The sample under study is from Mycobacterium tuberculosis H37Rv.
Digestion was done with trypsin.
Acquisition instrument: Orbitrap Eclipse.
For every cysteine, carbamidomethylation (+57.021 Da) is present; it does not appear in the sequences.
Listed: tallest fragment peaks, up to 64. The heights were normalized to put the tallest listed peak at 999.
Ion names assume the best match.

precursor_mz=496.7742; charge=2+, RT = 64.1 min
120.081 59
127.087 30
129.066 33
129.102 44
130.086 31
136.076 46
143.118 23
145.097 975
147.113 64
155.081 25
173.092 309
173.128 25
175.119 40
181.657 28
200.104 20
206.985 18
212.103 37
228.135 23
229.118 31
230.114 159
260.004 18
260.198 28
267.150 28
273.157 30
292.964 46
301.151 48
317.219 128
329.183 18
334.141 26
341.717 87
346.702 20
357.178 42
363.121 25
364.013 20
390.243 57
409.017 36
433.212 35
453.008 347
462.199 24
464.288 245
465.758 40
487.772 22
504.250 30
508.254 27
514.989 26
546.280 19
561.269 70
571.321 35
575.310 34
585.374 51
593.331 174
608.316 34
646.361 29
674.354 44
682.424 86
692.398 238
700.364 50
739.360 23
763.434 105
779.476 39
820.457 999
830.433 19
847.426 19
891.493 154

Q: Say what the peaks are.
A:
* 120.08 = immonium F
* 129.07 = internal AG
* 129.10 = y1-H2O
* 130.09 = y1-NH3
* 145.10 = a2
* 147.11 = y1
* 155.08 = b2-H2O
* 173.09 = b2
* 200.10 = internal AGA
* 212.10 = b3-H2O
* 228.14 = internal GAV
* 229.12 = internal VE
* 230.11 = b3
* 260.20 = y2
* 273.16 = a4
* 301.15 = b4
* 317.22 = y3
* 334.14 = internal EFG
* 346.70 = y6++
* 357.18 = internal GAVE
* 433.21 = internal VEFG
* 464.29 = y4
* 487.77 = parent-H2O++
* 593.33 = y5
* 692.40 = y6
* 763.43 = y7
* 820.46 = y8
* 891.49 = y9

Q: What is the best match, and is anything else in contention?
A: TAGAVEFGIK [0.99]

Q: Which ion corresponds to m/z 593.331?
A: Ion: y5. m/z: 593.331. Corresponds to the last 5 residues (EFGIK), charge 1+.

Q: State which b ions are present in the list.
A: b2, b3 and b4.

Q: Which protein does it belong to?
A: Large ribosomal subunit protein bL27 (rpmA, P9WHB3), residues 63 to 72.

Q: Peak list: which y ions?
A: y1, y2, y3, y4, y5, y6, y7, y8 and y9.